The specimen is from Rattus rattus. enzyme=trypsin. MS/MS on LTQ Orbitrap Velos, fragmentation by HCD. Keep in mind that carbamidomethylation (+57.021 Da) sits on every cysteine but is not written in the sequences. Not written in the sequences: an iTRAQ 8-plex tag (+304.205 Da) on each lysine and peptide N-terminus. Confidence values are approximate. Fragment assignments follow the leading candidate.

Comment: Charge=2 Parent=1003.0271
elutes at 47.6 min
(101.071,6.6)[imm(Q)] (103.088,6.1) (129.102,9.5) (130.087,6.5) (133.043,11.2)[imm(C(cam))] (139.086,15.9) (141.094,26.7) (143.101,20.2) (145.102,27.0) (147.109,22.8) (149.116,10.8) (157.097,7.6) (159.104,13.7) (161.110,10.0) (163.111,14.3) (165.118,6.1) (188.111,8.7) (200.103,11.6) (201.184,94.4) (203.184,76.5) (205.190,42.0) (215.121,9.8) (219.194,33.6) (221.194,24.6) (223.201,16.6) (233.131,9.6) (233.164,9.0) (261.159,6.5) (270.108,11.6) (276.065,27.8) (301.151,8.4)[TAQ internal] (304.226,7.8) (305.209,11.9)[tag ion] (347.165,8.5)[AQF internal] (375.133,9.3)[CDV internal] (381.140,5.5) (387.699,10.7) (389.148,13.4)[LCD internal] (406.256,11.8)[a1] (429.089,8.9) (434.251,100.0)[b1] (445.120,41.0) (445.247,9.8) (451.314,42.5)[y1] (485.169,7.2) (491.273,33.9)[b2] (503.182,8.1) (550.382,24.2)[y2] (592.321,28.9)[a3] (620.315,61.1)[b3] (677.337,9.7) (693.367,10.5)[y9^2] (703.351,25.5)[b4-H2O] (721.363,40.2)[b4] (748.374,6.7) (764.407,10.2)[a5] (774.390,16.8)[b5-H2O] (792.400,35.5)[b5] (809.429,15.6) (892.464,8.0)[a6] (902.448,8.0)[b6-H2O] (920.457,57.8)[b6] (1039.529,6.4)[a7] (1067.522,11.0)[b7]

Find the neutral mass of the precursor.
It comes to 2004.040 Da, via (m/z − 1.00728) × 2.

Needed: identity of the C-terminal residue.
K, lysine.

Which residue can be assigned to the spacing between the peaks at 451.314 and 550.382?
Gap 99.068: valine (V), residue mass 99.068.

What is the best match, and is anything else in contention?
EGETAQFLCDVK, probability 99%

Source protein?
AH receptor-interacting protein (Aip, Q5FWY5, Rattus norvegicus), residues 82 to 93.

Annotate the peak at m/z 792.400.
Assignment for m/z 792.400: b5, i.e. the first 5 residues (EGETA), charge 1+.

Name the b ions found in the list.
b1, b2, b3, b4, b5, b6 and b7.

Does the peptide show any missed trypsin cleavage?
No missed cleavages.